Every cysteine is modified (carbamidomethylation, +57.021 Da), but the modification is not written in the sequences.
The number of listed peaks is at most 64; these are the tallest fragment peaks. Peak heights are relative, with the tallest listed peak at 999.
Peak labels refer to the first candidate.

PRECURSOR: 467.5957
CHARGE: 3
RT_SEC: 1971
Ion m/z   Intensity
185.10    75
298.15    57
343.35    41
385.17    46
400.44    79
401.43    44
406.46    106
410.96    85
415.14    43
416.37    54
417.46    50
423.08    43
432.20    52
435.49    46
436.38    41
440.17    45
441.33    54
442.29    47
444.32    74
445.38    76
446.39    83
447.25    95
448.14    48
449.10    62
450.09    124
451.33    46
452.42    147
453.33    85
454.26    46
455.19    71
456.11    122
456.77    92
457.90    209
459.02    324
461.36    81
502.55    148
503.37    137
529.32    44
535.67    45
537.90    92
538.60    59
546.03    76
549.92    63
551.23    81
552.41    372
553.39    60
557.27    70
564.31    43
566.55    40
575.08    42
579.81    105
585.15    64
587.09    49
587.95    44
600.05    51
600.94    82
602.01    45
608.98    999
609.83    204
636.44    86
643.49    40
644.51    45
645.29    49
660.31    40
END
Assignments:
y3+ +KLR: 416.37
y5+ +DE: 660.31
y7++ +DQ: 452.42
y9++ +VT: 552.41
y10++ +L: 608.98
y10+++: 406.46
b2+ +AL: 185.10
Match: ALLVTDQDEKLR 0.98
Molecular formula: C60H105N17O21; Mass error: -1.3 ppm; Matched intensity: 30%; Bond coverage: 5 of 11; Source protein: Ubiquitin carboxyl-terminal hydrolase 8 (Usp8, Q80U87); Protein positions: 362-373; Observed mass: 1399.765 Da; Residues whose order the peaks leave open: A1-L2, V4-T5, D6-Q7, D8-E9, K10-R12

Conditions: The biological source of the sample is Mus musculus. Experimental condition: material: pulmonary artery smooth muscle cells; genotype: BMPR2 mutant, PERK conditional knockout; treatment: hypoxia. The protease here was trypsin. Acquisition was done on Orbitrap Fusion ETD. The fragment scans are low resolution (about ±0.5 m/z).